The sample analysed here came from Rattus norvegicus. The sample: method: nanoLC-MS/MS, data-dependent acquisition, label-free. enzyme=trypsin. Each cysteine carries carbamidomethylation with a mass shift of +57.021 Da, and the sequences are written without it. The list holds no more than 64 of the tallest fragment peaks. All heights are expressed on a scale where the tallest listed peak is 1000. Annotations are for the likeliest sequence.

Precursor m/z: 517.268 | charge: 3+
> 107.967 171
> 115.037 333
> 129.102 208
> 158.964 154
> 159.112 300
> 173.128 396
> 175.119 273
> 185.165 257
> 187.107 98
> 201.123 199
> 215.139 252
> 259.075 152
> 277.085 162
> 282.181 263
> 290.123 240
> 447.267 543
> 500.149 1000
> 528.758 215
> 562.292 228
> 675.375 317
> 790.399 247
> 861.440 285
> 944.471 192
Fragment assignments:
* 159.112 = int. SV-CO
* 173.128 = a2
* 175.119 = y1
* 187.107 = int. SV
* 201.123 = b2
* 259.075 = int. EM(+15.99)-H2O
* 277.085 = int. EM(+15.99)
* 282.181 = b3-H2O
* 447.267 = y4
* 562.292 = y5
* 675.375 = y6
* 790.399 = y7
* 861.440 = y8
* 944.471 = y9-CH4SO
Plausible peptides:
1. LSVIEM(+15.99)ADLDGSKR | 99%
Elemental formula: C64H112N18O24S; Theoretical neutral mass: 1548.7818 Da; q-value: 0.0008; Source protein: Pro-epidermal growth factor (Egf, P07522); Protein positions: 665-678; Order taken from the database: L1-S2, V3-M6, G11-K13